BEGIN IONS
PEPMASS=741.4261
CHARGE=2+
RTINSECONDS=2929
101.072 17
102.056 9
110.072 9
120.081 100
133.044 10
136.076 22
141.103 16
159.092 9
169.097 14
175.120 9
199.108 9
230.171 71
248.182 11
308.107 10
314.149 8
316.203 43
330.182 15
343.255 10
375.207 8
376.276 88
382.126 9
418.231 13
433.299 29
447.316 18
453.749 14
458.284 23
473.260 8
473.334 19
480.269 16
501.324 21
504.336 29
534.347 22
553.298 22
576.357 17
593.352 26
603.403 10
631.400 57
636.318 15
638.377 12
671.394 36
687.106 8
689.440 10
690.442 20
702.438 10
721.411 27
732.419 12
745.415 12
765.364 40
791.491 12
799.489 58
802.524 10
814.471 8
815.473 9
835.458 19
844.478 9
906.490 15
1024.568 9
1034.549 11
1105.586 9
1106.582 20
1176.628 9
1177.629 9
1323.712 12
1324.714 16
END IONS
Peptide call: (tmt)-LDTWVFDK(tmt)
Est. probability: 0.98
Theoretical neutral mass: 1480.8332 Da
Explained intensity: 32%
Bond coverage: 5 of 7
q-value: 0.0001
Observed mass: 1480.838 Da
Order not shown by the fragments: T3-W4, F6-D7
Fragment assignments:
120.081 F immonium
159.092 W immonium
230.171 cleaved tag
343.255 b1
376.276 y1
453.749 y5-NH3(2+)
458.284 b2
638.377 y3
732.419 prec-H2O(2+)
745.415 b4
844.478 b5
906.490 y5-NH3
1024.568 y6
1106.582 b7

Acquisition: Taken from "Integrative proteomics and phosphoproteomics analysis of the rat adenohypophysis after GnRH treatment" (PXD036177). The analysed material came from Rattus norvegicus. Conditions of this sample: material: adenohypophysis; multiplexed conditions: negative control and GnRH (gonadorelin) treated. Enzyme used for proteolysis: trypsin. Instrument: Q Exactive HF; fragmentation: HCD.